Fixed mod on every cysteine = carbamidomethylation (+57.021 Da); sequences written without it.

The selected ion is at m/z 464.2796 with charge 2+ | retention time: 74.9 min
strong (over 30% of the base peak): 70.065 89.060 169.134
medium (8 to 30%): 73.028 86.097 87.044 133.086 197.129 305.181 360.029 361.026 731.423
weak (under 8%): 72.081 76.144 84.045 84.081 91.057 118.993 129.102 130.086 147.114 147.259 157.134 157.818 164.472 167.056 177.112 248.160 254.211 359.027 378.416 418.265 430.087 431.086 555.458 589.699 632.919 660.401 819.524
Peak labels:
147.11: y1 +K
248.16: y2 +T
305.18: y3 +G
418.27: y4 +L
660.40: y6 +LE
731.42: y7 +A
197.13: b2 +PV
129.10: y1-H2O
130.09: y1-NH3
169.13: a2
70.07: P immonium
72.08: V immonium
84.05: E-H2O immonium
84.08: K-NH3 immonium
86.10: L/I immonium
Interpretation: PVALELGTK (confidence 0.99)
Mods: none
Elemental formula: C42H74N10O13
Matched intensity: 58%
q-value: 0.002
Source protein: Elongation factor Tu (tuf, P56003)
Order not shown by the fragments: P1-V2, L4-E5

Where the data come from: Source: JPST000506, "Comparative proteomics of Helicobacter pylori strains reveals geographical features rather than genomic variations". The enzyme used for digestion was trypsin.